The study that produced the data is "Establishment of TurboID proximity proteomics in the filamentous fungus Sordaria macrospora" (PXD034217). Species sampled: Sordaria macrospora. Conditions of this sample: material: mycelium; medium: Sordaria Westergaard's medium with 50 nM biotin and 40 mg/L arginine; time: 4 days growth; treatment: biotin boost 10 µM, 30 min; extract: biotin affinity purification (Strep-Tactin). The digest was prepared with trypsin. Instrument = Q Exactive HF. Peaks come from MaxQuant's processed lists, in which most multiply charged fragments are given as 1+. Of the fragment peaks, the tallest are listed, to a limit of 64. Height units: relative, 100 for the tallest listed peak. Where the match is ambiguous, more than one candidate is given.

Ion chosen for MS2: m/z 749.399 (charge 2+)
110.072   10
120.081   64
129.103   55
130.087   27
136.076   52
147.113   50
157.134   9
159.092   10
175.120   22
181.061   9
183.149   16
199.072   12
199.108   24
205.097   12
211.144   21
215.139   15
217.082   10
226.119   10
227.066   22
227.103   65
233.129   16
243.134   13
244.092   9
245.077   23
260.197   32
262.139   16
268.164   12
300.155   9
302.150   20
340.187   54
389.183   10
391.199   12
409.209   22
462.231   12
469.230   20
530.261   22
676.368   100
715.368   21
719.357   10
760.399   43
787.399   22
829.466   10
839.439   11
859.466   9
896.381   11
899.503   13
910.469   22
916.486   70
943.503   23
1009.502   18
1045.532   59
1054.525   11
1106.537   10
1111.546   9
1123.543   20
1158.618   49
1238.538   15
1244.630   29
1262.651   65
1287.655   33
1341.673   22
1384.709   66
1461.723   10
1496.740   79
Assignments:
175.120  y1
391.199  y3
462.231  y4
760.399  y7
859.466  y8
916.486  y9
1045.532  y10
1158.618  y11
1287.655  y12
1384.709  y13
211.144  b2
340.187  b3
183.149  a2
300.155  int. LEG
469.230  int. PELE
Putative IDs:
1. IPELEGVNALASER (very strong, 99%)
Mods: none | Calculated mass: 1496.7835 Da | Bond coverage: 10 of 13